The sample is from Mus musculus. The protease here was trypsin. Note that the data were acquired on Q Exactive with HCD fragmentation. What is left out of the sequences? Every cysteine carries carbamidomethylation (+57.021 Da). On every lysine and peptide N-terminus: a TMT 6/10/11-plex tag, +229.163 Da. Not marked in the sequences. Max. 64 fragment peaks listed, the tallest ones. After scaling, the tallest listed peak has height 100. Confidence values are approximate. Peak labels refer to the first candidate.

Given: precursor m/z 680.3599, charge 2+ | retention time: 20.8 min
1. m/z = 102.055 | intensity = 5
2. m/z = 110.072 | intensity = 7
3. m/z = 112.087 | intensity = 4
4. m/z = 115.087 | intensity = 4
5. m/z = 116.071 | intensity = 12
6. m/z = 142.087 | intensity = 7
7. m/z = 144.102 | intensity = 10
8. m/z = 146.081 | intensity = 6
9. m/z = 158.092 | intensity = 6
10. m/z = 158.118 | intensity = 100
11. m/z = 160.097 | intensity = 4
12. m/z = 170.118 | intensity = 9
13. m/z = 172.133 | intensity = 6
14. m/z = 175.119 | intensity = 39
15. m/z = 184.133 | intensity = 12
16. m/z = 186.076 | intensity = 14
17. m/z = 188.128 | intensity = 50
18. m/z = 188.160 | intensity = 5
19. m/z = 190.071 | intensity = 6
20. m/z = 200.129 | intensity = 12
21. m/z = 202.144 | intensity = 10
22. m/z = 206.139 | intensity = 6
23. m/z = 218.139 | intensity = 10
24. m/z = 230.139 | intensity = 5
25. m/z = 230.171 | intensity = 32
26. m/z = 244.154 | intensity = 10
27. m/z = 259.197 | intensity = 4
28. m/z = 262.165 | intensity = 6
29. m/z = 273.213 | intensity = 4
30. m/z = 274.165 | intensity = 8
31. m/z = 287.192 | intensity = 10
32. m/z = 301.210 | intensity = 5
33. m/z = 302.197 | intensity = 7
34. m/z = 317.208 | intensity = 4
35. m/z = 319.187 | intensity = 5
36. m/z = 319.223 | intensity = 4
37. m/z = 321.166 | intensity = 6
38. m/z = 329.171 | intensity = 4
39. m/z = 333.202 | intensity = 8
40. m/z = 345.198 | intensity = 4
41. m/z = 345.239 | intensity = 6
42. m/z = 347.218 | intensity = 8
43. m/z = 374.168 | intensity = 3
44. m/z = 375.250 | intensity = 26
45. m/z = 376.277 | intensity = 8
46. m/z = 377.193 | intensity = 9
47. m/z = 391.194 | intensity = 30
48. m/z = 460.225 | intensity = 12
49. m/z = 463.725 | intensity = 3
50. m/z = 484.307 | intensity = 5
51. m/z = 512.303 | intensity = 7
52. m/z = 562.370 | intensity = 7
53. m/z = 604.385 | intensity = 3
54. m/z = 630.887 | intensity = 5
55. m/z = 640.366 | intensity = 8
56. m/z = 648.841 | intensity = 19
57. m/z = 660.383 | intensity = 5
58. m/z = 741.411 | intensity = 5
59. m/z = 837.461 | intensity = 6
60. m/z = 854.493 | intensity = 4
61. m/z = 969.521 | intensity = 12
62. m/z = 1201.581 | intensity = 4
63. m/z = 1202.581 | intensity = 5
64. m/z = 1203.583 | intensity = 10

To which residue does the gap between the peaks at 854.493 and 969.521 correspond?
A residue mass of 115.027, that of aspartate (D), matches the observed gap of 115.028.

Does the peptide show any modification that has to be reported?
No reportable modification.

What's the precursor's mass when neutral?
(m/z − 1.00728) × 2 = 1358.705 Da.

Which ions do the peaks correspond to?
175.119	y1
391.194	y3
287.192	b1
512.303	b3
640.366	b4
741.411	b5
854.493	b6
969.521	b7
158.092	y1-NH3
374.168	y3-NH3
837.461	b6-NH3
259.197	a1
484.307	a3
102.055	immonium E
112.087	immonium R-NH3
230.171	tag ion

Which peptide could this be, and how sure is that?
GPQQTLDSER
Confidence: 99%

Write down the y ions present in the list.
y1 and y3.